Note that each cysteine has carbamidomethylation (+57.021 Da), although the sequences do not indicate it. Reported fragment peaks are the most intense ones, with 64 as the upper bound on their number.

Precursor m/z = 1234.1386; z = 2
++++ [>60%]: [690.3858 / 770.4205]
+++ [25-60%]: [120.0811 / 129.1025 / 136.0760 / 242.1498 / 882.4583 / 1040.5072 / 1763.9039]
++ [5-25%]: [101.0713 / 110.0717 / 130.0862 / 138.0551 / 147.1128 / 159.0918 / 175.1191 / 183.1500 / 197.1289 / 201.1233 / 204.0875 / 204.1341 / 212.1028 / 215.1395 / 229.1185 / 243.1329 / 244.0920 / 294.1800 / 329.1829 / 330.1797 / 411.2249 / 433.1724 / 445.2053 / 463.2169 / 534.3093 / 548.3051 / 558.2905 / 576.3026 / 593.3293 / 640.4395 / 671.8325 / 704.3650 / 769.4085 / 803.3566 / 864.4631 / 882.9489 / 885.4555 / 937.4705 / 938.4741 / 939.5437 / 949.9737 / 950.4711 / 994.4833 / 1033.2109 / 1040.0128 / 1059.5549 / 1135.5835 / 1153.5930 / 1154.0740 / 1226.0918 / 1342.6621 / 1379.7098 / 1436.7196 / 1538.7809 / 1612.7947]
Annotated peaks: [(147.1128, "y1"), (294.1800, "y2"), (770.4205, "y6"), (885.4555, "y7"), (1379.7098, "y12"), (769.4085, "y14^2+"), (1763.9039, "y16"), (882.4583, "y16^2+"), (229.1185, "b2"), (463.2169, "b4"), (576.3026, "b5"), (704.3650, "b6"), (129.1025, "y1-H2O"), (130.0862, "y1-NH3"), (937.4705, "y17-H2O^2+"), (445.2053, "b4-H2O"), (558.2905, "b5-H2O"), (201.1233, "a2"), (548.3051, "a5"), (212.1028, "int. GPG"), (329.1829, "int. SLQ"), (101.0713, "Imm-Q"), (110.0717, "Imm-H"), (120.0811, "Imm-F")]
Possible sequences:
* LDFSLQPETGPGNLIDPIHEFK | 0.90
Mods: none; Formula: C113H171N27O35; Mass error: +7.9 ppm; Explained intensity: 44%; Bonds covered: 10 of 21; From protein: Sterile alpha motif domain-containing protein 9 (SAMD9, Q5K651); Species: Homo sapiens; Measured neutral mass: 2466.263 Da

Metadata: Sample from Homo sapiens. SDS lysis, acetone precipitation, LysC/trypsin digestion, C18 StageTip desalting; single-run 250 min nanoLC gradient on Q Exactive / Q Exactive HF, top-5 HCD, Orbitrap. Experimental condition: material: cell line; strain: KURAMOCHI. Proteolytic enzyme: trypsin. Dissociation method: HCD.